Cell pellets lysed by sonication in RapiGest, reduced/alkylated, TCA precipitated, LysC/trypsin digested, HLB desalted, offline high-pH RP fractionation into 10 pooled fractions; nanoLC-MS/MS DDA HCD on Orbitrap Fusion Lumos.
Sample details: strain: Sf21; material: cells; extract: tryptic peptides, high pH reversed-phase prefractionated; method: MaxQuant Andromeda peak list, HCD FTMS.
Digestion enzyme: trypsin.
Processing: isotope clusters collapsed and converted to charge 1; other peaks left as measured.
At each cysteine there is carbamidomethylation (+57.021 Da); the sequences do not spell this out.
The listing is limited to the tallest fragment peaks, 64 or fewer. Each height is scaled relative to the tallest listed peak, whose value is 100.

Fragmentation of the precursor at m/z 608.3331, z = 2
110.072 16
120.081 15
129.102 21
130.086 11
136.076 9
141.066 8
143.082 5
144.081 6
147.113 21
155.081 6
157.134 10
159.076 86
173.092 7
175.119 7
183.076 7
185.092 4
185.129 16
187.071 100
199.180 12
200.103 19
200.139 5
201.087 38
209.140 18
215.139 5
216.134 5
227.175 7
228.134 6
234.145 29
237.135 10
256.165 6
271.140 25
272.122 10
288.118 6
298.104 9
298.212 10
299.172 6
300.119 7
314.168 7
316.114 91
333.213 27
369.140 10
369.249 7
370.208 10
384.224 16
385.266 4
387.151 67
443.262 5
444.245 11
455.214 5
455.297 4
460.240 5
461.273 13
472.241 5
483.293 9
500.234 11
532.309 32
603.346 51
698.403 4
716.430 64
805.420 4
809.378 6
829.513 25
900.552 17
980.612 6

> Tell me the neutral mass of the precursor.
1214.652 Da, the result of (m/z minus 1.00728) times 2.

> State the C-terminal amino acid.
Lysine (K)

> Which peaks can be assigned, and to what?
147.113 [y1]; 234.145 [y2]; 333.213 [y3]; 461.273 [y4]; 532.309 [y5]; 603.346 [y6]; 716.430 [y7]; 829.513 [y8]; 900.552 [y9]; 187.071 [b2]; 316.114 [b3]; 387.151 [b4]; 500.234 [b5]; 129.102 [y1-H2O]; 130.086 [y1-NH3]; 216.134 [y2-H2O]; 443.262 [y4-H2O]; 444.245 [y4-NH3]; 298.104 [b3-H2O]; 369.140 [b4-H2O]; 159.076 [a2]; 288.118 [a3]; 472.241 [a5]; 143.082 [AA internal]; 157.134 [AI-CO internal]; 173.092 [AE-CO internal]; 183.076 [AE-H2O internal]; 185.129 [AI internal]; 199.180 [IL-CO internal]; 200.103 [AQ internal]; 200.139 [QV-CO internal]; 201.087 [AE internal]; 227.175 [IL internal]; 228.134 [QV internal]; 256.165 [LAA internal]; 271.140 [AAQ internal]; 272.122 [AEA internal]; 298.212 [AIL internal]; 299.172 [AQV internal]; 314.168 [EAI internal]; 369.249 [AILA internal]; 370.208 [AAQV internal]; 384.224 [LAAQ internal]

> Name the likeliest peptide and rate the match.
DAEAILAAQVSK
Chance of being right: 99%